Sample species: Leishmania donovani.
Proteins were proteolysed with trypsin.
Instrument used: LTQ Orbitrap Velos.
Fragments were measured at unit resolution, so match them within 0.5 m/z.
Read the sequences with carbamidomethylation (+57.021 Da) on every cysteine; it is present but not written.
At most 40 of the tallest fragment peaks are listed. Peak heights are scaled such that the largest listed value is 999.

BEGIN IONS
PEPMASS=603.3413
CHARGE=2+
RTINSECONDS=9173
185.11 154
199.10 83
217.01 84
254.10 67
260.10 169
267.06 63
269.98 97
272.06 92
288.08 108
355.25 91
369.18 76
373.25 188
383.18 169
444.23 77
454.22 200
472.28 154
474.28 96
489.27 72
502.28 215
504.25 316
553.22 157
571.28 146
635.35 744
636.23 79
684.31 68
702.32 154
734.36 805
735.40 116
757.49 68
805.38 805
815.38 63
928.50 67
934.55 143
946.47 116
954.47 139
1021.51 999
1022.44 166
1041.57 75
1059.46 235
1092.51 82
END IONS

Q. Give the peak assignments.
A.
260.10  y(2)
373.25  y(3)
504.25  y(4)
635.35  y(5)
734.36  y(6)
805.38  y(7)
934.55  y(8)
1021.51  y(9)
1092.51  y(10)
185.11  b(2)
272.06  b(3)
472.28  b(5)
571.28  b(6)
702.32  b(7)
946.47  b(9)
1059.46  b(10)
355.25  y(3)-H2O
502.28  y(9)-H2O++
254.10  b(3)-H2O
383.18  b(4)-H2O
454.22  b(5)-H2O
553.22  b(6)-H2O
684.31  b(7)-H2O
815.38  b(8)-H2O
928.50  b(9)-H2O
1041.57  b(10)-H2O
444.23  a(5)
636.23  y(5) M+1
735.40  y(6) M+1
1022.44  y(9) M+1

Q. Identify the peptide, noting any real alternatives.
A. {"LASEAVMMILK": "near certain"}

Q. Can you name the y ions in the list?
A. y2, y3, y4, y5, y6, y7, y8, y9 and y10.

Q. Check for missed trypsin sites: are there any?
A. Missed sites: 0.

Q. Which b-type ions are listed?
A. b2, b3, b5, b6, b7, b9 and b10.

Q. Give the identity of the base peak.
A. It is y(9) at m/z 1021.51: the last 9 residues (SEAVMMILK), charge 1+.